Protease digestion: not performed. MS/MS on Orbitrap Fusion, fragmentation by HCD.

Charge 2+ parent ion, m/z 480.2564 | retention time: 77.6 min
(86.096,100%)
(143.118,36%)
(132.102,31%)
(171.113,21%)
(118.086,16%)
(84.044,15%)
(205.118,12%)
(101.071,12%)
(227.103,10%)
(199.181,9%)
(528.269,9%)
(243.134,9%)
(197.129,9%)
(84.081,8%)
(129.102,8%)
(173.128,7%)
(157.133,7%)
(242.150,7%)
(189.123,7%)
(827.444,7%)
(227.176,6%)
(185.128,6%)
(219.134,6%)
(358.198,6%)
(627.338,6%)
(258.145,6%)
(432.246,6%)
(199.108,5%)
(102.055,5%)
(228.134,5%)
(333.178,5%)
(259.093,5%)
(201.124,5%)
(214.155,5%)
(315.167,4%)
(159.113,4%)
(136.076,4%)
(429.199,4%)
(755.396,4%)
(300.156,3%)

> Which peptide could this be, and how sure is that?
GLEEVVQSV
Assignment confidence: 99%
Lower-ranked matches: -

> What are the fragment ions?
86.096 immonium L/I
143.118 a2
171.113 b2
118.086 y1
84.044 immonium E-H2O
205.118 y2
101.071 immonium Q
528.269 b5
243.134 internal LE
627.338 b6
432.246 y4
102.055 immonium E
228.134 internal VQ
333.178 y3
259.093 internal EE
315.167 y3-H2O
429.199 b4
755.396 b7
300.156 b3

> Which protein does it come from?
Transcriptional repressor p66-beta (GATAD2B, Q8WXI9), residues 393 to 401.

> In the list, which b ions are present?
b2, b3, b4, b5, b6 and b7.

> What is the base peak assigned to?
m/z 86.096 corresponds to immonium L/I, i.e. the immonium ion of leucine or isoleucine.